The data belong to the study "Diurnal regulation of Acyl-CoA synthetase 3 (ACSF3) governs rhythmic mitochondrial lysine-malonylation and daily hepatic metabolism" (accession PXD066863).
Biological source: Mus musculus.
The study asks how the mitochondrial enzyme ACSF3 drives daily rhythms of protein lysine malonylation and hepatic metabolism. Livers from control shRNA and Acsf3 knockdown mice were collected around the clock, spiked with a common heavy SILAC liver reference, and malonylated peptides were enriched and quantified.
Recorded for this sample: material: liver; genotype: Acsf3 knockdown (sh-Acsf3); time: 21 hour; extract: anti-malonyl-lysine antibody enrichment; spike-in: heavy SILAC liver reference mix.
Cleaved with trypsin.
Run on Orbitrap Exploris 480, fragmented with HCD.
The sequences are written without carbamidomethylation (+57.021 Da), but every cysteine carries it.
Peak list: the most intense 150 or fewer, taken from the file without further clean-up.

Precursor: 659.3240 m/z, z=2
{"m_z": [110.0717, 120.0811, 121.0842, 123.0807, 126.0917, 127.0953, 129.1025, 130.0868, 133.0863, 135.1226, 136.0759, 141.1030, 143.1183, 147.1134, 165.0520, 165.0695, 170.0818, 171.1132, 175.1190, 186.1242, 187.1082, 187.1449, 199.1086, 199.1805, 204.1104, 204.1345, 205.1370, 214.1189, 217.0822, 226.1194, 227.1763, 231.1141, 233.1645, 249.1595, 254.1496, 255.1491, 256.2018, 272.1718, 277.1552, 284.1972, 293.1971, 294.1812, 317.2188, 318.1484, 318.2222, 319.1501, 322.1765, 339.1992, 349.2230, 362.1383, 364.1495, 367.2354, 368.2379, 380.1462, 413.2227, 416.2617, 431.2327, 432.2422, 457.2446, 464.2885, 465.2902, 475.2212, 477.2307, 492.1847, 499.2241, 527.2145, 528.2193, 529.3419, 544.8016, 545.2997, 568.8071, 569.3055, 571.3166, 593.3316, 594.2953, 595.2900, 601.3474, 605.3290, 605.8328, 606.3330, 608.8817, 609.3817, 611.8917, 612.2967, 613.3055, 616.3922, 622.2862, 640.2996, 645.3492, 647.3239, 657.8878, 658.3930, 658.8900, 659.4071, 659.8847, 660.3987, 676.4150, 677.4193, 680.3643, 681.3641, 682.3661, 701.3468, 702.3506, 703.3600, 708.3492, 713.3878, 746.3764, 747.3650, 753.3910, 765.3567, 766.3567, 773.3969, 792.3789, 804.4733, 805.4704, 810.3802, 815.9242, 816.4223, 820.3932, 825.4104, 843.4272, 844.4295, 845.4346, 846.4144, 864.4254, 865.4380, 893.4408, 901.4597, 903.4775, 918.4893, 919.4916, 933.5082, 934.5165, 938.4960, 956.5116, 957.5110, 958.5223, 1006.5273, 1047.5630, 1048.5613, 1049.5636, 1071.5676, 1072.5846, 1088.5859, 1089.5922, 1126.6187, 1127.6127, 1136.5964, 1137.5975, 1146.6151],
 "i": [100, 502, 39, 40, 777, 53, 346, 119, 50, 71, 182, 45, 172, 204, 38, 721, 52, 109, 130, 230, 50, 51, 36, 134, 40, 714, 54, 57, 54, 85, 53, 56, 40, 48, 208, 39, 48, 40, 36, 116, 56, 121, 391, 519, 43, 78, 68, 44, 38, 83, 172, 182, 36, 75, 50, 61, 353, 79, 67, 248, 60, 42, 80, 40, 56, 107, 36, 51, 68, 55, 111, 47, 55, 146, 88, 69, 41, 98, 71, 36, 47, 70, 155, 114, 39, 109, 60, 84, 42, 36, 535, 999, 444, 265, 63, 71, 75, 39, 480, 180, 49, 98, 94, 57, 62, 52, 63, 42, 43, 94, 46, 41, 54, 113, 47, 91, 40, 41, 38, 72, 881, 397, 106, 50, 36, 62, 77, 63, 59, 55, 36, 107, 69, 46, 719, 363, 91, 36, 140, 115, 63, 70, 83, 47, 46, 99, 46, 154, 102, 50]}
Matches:
  M[Oxidation]K[Malonyl]LYSEFLGK (prob. 0.99)
Modified residues: oxidation on M1 and malonylation on K2
Molecular formula: C60H92N12O19S
Error: +0.9 ppm
Observed mass: 1316.633 Da
Peaks accounted for:
mz,ion
147.1134,y1 +K
204.1345,y2 +G
317.2188,y3 +L
464.2885,y4 +F
593.3316,y5 +E
680.3643,y6 +S
843.4272,y7 +Y
956.5116,y8 +L
362.1383,b2 +M[Oxidation]K[Malonyl]
475.2212,b3 +L
129.1025,y1-H2O
130.0868,y1-NH3
186.1242,y2-H2O
187.1082,y2-NH3
825.4104,y7-H2O
938.4960,y8-H2O
364.1495,internal SEF
380.1462,internal YSE
527.2145,internal YSEF
120.0811,imm. F
136.0759,imm. Y
121.0842,imm. F+i
205.1370,y2+i
318.2222,y3+i
465.2902,y4+i
528.2193,internal YSEF+i
681.3641,y6+i
682.3661,y6+2i
844.4295,y7+i
845.4346,y7+2i
957.5110,y8+i
958.5223,y8+2i